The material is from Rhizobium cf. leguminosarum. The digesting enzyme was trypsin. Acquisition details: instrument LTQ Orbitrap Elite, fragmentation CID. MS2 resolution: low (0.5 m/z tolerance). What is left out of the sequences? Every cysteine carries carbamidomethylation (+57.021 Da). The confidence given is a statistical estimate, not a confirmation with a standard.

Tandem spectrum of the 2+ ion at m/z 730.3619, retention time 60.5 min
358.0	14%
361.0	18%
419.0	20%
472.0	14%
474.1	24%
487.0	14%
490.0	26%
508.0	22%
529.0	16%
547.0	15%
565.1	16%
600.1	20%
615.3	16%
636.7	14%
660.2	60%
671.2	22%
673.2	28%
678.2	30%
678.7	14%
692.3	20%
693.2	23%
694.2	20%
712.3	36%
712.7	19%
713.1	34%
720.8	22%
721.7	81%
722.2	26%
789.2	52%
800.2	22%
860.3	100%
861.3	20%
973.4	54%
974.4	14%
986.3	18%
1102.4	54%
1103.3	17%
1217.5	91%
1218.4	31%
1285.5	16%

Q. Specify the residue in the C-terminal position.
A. Arginine, written R.

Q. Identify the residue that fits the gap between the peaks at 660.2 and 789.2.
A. A residue mass of 129.0, that of glutamate (E), matches the observed gap of 129.0.

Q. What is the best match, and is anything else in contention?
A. NKDELAEWLADR
Certainty: 99%
Alternative assignments: nothing close

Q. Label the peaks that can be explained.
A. 358.0 [b(3)]; 361.0 [y(3)]; 474.1 [y(4)]; 487.0 [b(4)]; 600.1 [b(5)]; 660.2 [y(5)]; 671.2 [b(6)]; 673.2 [y(11)(2+)]; 721.7 [parent-18(2+)]; 789.2 [y(6)]; 800.2 [b(7)]; 860.3 [y(7)]; 861.3 [y(7) 13C]; 973.4 [y(8)]; 974.4 [y(8) 13C]; 986.3 [b(8)]; 1102.4 [y(9)]; 1103.3 [y(9) 13C]; 1217.5 [y(10)]; 1218.4 [y(10) 13C]; 1285.5 [b(11)]

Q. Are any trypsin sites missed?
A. 1 skipped, after K2.

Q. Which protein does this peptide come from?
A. DNA topoisomerase 4 subunit A (parC, A0A179B843, Rhizobium leguminosarum), residues 721 to 732 (shared; other genes: 1).

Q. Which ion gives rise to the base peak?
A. m/z: 860.3 | Ion: y(7) | Description: the last 7 residues (AEWLADR), charge 1+

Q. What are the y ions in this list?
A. y3, y4, y5, y6, y7, y8, y9, y10 and y11.